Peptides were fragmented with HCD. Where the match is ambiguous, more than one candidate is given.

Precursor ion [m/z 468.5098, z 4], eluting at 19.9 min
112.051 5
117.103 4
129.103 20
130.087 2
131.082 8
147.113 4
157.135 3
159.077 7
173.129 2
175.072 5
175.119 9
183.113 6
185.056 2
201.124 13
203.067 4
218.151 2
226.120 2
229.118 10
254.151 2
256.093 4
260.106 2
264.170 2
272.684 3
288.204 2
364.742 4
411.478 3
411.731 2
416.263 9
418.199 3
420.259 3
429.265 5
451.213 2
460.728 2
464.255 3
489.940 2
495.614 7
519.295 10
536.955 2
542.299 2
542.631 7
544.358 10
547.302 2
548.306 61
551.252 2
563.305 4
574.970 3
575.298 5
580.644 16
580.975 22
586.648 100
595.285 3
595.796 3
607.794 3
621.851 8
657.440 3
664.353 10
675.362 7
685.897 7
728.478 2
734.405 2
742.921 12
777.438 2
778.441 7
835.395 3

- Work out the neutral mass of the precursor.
  1870.010 Da, calculated as (m/z − 1.00728) × 4.

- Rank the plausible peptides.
  1) IDSANKNRDEAIKQLR (confidence 99%)

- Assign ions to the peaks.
  y1 175.119, y2 288.204, y3 416.263, y4 544.358, y4 2+ 272.684, y5 657.440, y6 728.478, y6 2+ 364.742, y7 2+ 429.265, y10 2+ 621.851, y11 2+ 685.897, y12 2+ 742.921, y12 3+ 495.614, y13 2+ 778.441, y13 3+ 519.295, y14 3+ 548.306, y14 4+ 411.478, y15 3+ 586.648, b2 229.118, b11 2+ 607.794, y4-NH3 2+ 264.170, y7-H2O 2+ 420.259, y12-NH3 2+ 734.405, a2 201.124, p-NH3 4+ 464.255, int SA-CO 131.082, int SA 159.077, int DS-CO 175.072, int DS-H2O 185.056, int DS 203.067, y14 4+ 13C 411.731